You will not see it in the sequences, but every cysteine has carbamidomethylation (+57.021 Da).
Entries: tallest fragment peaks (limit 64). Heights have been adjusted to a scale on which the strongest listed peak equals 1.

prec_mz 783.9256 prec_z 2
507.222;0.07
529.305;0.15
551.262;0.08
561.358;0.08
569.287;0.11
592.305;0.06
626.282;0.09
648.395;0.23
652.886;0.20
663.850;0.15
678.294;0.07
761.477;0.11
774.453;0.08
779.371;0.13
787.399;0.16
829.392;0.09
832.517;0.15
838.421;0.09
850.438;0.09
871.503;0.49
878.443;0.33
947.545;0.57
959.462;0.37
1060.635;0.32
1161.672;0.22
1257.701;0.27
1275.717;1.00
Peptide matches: {"YQNTLDALSSLITK": "very high, 99%"}
Modified residues: none
Formula: C69H115N17O24
Theoretical neutral mass: 1565.8301 Da
Error: +4.2 ppm
Explained intensity: 52%
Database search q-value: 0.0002
Residues whose order the peaks leave open: Y1-Q2, S10-K14
Interpreted peaks: 507.222 (b4); 561.358 (y5); 648.395 (y6); 761.477 (y7); 832.517 (y8); 947.545 (y9); 1060.635 (y10); 1161.672 (y11); 1257.701 (y12-18); 1275.717 (y12)

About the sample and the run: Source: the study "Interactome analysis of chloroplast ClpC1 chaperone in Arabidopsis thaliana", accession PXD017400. The sample was taken from Arabidopsis thaliana. Sample conditions: material: rosette leaf, StrepTactin affinity eluate. Proteins were proteolysed with trypsin. The instrument used was Q Exactive.